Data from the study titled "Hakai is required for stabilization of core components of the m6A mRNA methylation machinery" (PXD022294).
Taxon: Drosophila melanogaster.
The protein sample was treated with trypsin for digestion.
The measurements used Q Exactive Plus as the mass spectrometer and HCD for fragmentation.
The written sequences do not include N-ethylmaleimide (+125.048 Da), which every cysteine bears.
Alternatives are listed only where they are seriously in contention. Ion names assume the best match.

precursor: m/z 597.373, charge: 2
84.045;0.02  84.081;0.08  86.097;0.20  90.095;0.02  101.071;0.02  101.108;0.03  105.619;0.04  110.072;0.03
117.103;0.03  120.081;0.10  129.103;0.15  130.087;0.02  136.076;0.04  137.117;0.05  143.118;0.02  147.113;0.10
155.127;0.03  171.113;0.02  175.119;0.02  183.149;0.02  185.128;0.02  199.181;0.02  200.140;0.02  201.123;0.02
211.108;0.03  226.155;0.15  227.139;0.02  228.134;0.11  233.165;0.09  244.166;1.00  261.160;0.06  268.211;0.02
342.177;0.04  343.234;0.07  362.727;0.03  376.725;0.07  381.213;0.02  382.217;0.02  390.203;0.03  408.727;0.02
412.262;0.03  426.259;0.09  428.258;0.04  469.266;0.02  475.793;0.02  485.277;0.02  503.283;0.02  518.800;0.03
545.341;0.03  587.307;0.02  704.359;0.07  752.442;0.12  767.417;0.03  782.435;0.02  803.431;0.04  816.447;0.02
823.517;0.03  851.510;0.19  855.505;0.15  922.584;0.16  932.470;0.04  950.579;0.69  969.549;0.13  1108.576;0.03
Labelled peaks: {"147.11": "y1+ +K", "244.17": "y2+ +P", "343.23": "y3+ +V", "922.58": "y8+", "171.11": "b2+ +GI", "428.26": "b4+ +TR", "752.44": "b7+ +PNI", "376.73": "b7++", "851.51": "b8+ +V", "426.26": "b8++", "950.58": "b9+ +V", "475.79": "b9++", "129.10": "y1-H2O+", "130.09": "y1-NH3+", "226.16": "y2-H2O+", "227.14": "y2-NH3+", "143.12": "a2+", "823.52": "a8+", "200.14": "int. NI-CO", "228.13": "int. NI", "84.08": "K-NH3 immonium", "86.10": "L/I immonium", "101.11": "K immonium"}
Shortlist:
#1 GITRPNIVVPK [very strong]
Mods: none; Elemental formula: C54H96N16O14; Intensity explained: 69%; Protein match: Sphingosine-1-phosphate lyase (Sply, Q9V7Y2); Observed mass: 1192.731 Da
Likely co-fragmented peptide: LFEVGGSPASTK (2+, m/z 596.82): b2+ 261.16, b3+ 390.20, y5+ 503.28, y8+ 704.36, y9+ 803.43, y10+ 932.47